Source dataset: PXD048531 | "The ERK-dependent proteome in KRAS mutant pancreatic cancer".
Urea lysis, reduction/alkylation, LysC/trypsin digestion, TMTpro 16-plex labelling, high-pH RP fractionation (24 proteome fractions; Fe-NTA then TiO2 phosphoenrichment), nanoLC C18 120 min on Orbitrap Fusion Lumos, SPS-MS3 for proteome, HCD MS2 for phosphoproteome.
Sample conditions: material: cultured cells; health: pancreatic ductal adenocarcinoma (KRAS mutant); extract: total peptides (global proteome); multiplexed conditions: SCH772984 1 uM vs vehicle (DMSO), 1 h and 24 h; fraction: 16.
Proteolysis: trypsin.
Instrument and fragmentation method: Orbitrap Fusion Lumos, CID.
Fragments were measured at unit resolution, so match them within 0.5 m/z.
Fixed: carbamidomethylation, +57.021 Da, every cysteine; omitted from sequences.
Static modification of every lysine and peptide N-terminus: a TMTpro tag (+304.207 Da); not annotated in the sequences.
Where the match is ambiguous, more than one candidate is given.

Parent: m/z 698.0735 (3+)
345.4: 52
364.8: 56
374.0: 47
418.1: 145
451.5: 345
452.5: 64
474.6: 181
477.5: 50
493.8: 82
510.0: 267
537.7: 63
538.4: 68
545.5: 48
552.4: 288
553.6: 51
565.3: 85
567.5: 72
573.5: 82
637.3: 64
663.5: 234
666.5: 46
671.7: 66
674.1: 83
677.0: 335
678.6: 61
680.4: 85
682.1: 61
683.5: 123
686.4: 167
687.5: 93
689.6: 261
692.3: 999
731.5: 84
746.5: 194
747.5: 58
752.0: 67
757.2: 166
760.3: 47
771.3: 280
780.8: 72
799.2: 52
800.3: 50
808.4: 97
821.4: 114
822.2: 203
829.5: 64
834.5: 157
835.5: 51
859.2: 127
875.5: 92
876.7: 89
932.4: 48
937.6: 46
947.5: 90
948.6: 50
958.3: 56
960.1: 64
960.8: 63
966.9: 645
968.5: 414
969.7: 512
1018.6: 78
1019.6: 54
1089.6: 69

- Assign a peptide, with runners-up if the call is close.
  1. ATPLFIAAQEGHTK (confident, 99%)

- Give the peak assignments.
    345.4 y3 2+
  451.5 y1
  452.5 y1 13C
  477.5 b2
  510.0 b7 2+
  545.5 b8 2+
  552.4 y2
  553.6 y2 13C
  573.5 y8 2+
  674.1 b10 2+
  689.6 y3
  692.3 prec-H2O 3+
  746.5 y4
  747.5 y4 13C
  771.3 b12 2+
  808.4 y12 2+
  821.4 b13 2+
  834.5 b5
  835.5 b5 13C
  859.2 y13 2+
  875.5 y5
  947.5 b6
  948.6 b6 13C
  1018.6 b7
  1019.6 b7 13C
  1089.6 b8